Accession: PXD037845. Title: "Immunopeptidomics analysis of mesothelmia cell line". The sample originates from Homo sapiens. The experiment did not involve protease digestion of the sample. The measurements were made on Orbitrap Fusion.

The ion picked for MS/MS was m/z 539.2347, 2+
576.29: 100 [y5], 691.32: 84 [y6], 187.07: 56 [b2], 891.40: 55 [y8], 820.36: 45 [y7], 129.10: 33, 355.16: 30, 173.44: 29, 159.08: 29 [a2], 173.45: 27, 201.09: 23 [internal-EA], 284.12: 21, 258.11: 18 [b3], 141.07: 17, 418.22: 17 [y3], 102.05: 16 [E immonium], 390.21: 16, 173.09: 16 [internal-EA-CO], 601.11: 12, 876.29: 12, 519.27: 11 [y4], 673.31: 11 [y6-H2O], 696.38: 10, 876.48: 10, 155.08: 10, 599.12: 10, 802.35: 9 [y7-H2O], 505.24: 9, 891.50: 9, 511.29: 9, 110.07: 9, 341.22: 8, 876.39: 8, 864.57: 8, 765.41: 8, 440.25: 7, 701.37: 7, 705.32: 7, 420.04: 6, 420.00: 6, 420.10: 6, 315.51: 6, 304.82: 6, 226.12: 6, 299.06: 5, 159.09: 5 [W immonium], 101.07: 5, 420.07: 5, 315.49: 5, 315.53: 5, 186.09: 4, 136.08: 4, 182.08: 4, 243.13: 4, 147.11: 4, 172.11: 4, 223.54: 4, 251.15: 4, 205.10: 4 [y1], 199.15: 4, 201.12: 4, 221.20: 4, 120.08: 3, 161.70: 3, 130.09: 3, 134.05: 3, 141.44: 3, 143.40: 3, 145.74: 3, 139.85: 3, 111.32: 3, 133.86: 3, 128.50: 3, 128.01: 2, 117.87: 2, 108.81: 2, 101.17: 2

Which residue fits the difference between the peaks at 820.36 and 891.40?
The match is alanine (A): gap 71.04, residue mass 71.04.

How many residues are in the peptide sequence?
10 residues.

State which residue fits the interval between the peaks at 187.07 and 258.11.
The distance between the peaks is 71.04, which fits the residue mass of alanine (A), 71.04.

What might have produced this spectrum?
GEAEDGTGRW
How sure: confident